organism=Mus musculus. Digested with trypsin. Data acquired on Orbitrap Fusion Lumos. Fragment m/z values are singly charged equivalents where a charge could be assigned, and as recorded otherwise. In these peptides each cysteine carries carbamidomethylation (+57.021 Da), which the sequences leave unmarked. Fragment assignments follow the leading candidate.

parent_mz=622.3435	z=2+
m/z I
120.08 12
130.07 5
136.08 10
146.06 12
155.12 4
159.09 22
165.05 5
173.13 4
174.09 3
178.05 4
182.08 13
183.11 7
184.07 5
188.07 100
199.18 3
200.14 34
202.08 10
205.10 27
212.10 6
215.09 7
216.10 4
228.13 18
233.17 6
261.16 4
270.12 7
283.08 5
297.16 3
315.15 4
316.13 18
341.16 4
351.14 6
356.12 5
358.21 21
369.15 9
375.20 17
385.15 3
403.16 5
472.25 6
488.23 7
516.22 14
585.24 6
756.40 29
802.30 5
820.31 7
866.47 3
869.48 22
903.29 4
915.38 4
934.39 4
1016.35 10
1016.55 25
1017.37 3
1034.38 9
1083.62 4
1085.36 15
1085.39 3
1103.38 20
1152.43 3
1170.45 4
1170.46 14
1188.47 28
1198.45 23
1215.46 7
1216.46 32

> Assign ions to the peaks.
y2 261.16 | y3 358.21 | y4 472.25 | y7 756.40 | y8 869.48 | y9 1016.55 | b2 228.13 | b3 375.20 | a2 200.14 | imm F 120.08

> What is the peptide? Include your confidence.
NLFIGNLNPNK, very strong

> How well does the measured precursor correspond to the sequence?
Calculated m/z: 622.3433; error: +0.3 ppm.